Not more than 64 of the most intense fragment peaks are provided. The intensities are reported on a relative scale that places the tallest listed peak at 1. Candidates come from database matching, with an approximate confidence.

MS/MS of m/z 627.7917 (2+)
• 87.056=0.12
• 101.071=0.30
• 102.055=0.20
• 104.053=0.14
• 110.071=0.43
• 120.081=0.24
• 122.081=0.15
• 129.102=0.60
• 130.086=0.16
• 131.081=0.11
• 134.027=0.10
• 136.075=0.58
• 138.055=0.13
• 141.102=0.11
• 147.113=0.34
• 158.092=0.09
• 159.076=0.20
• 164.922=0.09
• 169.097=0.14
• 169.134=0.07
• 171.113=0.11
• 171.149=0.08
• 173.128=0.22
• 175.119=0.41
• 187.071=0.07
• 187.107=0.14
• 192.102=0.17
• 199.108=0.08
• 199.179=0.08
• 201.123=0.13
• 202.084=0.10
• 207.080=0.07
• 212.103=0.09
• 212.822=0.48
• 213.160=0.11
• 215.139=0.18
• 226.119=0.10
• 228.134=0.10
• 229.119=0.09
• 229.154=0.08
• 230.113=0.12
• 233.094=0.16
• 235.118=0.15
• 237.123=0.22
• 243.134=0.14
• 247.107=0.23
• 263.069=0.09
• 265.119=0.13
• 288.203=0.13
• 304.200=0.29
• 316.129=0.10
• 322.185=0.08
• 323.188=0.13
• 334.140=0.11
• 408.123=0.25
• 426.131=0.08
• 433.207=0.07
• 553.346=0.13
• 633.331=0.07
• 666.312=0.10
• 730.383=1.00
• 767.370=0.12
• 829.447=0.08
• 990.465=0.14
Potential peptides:
1. YTC(cm)VPSNSLGR: 98%
Theoretical neutral mass: 1253.5710 Da
Matched intensity: 30%
Bond coverage: 5 of 10
Measured neutral mass: 1253.569 Da
Explained peaks:
  87.056 imm(N)
  136.075 imm(Y)
  158.092 y1-NH3
  175.119 y1
  237.123 a2
  247.107 b2-H2O
  265.119 b2
  408.123 b3-H2O
  426.131 b3
  633.331 y6
  730.383 y7
  829.447 y8
  990.465 y9

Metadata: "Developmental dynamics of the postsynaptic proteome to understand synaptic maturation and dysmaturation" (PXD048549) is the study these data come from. Organisms in this study: Callithrix jacchus and Mus musculus. Digest: trypsin. Acquisition details: instrument Q Exactive HF-X, fragmentation HCD.